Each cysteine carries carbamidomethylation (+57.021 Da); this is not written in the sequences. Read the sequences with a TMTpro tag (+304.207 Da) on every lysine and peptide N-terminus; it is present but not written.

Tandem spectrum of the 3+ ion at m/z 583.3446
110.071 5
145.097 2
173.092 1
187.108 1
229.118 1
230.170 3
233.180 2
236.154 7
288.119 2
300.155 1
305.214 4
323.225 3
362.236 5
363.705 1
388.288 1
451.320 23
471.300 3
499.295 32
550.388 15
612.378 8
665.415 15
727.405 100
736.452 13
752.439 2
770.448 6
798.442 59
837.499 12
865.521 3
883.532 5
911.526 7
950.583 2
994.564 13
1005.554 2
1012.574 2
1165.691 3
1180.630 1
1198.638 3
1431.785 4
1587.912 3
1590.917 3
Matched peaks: y1 at 451.320; y2 at 550.388; y3 at 665.415; y4 at 736.452; y5 at 837.499; y6 at 950.583; b1 at 362.236; b2 at 499.295; b3 at 612.378; b4 at 727.405; b5 at 798.442; b6 at 911.526; b7 at 1012.574; b9 at 1198.638; b7-H2O at 994.564; b9-H2O at 1180.630; a2 at 471.300; a5 at 770.448; a6 at 883.532; TA-CO internal at 145.097; TA internal at 173.092; LD internal at 229.118; TAD internal at 288.119; LDA internal at 300.155; imm H at 110.071; whole tag at 305.214
Suggested sequence: GHLDALTADVK - 0.99
Monoisotopic mass: 1747.0125 Da
Error: -0.3 ppm
From protein: Nuclear pore complex protein Nup107 (Nup107, P52590)
Position in protein: 805-815
Neutral mass: 1747.012 Da
Order taken from the database: none

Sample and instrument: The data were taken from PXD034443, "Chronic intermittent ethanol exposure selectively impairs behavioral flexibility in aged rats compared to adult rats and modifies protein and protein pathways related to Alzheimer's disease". Taxonomy: Rattus norvegicus. Sample conditions: material: hippocampus; time: aged (70 weeks old at start); tmt mix: ethanol gavage and water gavage rats; fraction: 2. The peptides result from digestion with trypsin. The peptides were measured on Q Exactive HF.